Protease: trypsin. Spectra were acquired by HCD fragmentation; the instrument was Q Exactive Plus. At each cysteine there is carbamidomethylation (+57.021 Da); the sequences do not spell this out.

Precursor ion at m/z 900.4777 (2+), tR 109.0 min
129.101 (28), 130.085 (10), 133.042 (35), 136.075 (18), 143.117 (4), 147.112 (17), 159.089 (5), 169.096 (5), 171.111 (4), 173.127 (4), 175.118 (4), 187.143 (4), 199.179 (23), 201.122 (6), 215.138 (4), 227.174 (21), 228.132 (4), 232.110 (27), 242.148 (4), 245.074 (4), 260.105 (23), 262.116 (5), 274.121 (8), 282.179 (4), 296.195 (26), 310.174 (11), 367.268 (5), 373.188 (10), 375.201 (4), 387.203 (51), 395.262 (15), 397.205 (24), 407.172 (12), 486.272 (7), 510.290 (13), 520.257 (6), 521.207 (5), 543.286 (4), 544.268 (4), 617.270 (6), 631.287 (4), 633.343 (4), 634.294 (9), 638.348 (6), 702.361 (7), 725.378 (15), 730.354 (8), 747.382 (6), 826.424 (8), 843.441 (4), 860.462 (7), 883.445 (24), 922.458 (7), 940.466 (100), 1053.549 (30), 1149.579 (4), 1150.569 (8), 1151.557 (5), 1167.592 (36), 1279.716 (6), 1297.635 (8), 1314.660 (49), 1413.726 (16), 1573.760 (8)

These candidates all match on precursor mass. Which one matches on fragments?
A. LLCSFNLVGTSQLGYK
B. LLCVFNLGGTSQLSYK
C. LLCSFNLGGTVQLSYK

The peptide is LLCVFNLGGTSQLSYK (B). For the b and y ions, the match counts are 6 for A, 20 for B and 9 for C.

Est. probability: 0.90
Fragment assignments:
mz,ion
129.10,y1-18
130.09,y1-17
133.04,immonium C(cam)
136.08,immonium Y
143.12,internal-LG-28
147.11,y1
171.11,internal-LG
173.13,internal-LS-28
199.18,a2
201.12,internal-LS
227.17,b2
228.13,internal-NL
232.11,internal-CV-28
242.15,internal-QL
260.11,internal-CV
262.12,internal-FN
274.12,internal-LC
310.17,y2
373.19,internal-LCV
375.20,internal-FNL
387.20,b3
397.21,y3
407.17,internal-CVF
486.27,b4
510.29,y4
520.26,internal-LCVF
633.34,b5
638.35,y5
725.38,y6
730.35,b6-17
747.38,b6
826.42,y7
843.44,b7-17
860.46,b7
883.45,y8
922.46,y9-18
940.47,y9
1053.55,y10
1149.58,y11-18
1150.57,y11-17
1167.59,y11
1297.64,y12-17
1314.66,y12
1413.73,y13
1573.76,y14